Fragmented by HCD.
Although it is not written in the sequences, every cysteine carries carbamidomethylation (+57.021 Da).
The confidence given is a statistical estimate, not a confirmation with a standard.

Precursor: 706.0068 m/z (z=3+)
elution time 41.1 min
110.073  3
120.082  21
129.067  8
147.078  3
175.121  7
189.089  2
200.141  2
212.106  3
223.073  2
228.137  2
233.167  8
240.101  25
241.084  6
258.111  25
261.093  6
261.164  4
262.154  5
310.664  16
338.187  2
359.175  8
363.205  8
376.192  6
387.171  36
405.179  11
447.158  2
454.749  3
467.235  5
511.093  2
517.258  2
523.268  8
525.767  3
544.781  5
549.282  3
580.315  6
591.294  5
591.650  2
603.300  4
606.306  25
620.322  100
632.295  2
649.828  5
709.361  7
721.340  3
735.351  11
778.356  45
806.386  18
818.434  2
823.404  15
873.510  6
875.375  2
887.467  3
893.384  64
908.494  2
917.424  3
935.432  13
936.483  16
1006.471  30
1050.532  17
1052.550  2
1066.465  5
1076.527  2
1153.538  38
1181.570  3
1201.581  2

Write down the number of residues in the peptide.
Its length is 18 residues.

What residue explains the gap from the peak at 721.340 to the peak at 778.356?
The separation is 57.016, consistent with glycine (G) at residue mass 57.021.

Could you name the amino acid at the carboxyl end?
Arginine, symbol R.

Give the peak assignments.
y1 +R = 175.12, y2 +S = 262.15, y3 +T = 363.21, y4 +W = 549.28, y5 +G = 606.31, y6 +D = 721.34, y7 +G = 778.36, y8 +D = 893.38, y9 +L = 1006.47, y10 +F = 1153.54, y8-H2O = 875.38, y11-H2O++ = 632.30, internal-FLD = 376.19, internal-EQF-H2O = 387.17, internal-EQF = 405.18, imm(F) = 120.08

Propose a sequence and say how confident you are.
* PAVYFKEQFLDGDGWTSR (high, 99%)
Looks chimeric with: SELHIENLNMEADPGQYR/3 at m/z 706.00, with y2 = 338.19, y4 = 523.27, b5 = 580.32, y5 = 620.32, b6 = 709.36, y6 = 735.35, y7 = 806.39, b7 = 823.40, y8 = 935.43, b8 = 936.48, b9 = 1050.53, b10 = 1181.57